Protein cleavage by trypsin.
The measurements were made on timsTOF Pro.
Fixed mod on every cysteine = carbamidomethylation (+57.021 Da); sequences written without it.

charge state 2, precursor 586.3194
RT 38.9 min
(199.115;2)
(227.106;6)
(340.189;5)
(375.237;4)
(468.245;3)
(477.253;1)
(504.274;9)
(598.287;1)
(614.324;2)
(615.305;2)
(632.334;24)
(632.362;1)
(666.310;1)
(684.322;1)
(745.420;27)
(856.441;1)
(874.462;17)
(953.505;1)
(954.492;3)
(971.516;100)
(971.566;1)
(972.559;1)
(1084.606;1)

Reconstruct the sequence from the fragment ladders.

Precursor record: m/z 586.3194 | charge 2+ | neutral mass 1170.624 Da.

y series, C-terminal end first, starting from the mass of water plus a proton (19.018):
y ion 375.237: +356.219 = a gap of unknown composition
y ion 504.274: +129.037 = E
y ion 632.334: +128.060 = Q
y ion 745.420: +113.086 = L/I
y ion 874.462: +129.042 = E
y ion 971.516: +97.054 = P
y ion 1084.606: +113.090 = L/I
Delta mass, final y ion to intact peptide (MH+): 87.03 = S

Partial sequence: SLPELQE<gap 356.219>. L = Leu or Ile.

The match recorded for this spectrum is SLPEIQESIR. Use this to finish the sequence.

- SIR: calculated 356.217, observed 356.219
The whole peptide comes to 1170.624 Da, against 1170.624 measured.

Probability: 99%
Interpreted peaks:
340.189: int LPE
375.237: y3
468.245: int PEIQ
477.253: y8-H2O++
504.274: y4
614.324: y5-H2O
615.305: y5-NH3
632.334: y5
684.322: int PEIQES
745.420: y6
856.441: y7-H2O
874.462: y7
953.505: y8-H2O
954.492: y8-NH3
971.516: y8
1084.606: y9